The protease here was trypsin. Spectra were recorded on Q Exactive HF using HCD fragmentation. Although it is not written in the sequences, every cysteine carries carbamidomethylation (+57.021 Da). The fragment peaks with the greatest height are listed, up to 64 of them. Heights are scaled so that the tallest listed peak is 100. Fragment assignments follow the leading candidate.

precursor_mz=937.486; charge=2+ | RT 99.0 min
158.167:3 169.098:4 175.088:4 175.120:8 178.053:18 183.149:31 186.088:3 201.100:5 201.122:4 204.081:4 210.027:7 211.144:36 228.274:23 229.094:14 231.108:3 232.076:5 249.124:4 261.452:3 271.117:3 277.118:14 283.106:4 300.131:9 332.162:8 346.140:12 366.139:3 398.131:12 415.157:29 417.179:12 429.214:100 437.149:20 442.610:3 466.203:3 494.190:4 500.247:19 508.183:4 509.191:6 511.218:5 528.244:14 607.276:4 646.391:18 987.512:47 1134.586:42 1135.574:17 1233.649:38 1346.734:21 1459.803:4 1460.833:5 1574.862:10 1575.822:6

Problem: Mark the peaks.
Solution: y1+ +R 175.120; y6+ 646.391; y9+ +PED 987.512; y10+ +F 1134.586; y11+ +V 1233.649; y12+ +I 1346.734; y14+ +DI 1574.862; b2+ +NN 229.094; b3+ +A 300.131; b4+ +D 415.157; b5+ +I 528.244; b3-NH3+ 283.106; b4-NH3+ 398.131; b5-NH3+ 511.218; a2+ 201.100; a5+ 500.247; internal-NA 186.088; internal-TV 201.122

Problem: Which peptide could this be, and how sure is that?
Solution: NNADIIVFPEDGLTTVR, secure, 99%

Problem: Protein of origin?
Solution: Vanin-like protein 1 (LOC112463757, A0A6J1QU51, Temnothorax curvispinosus), residues 65 to 81; it is shared, with other genes numbering 1.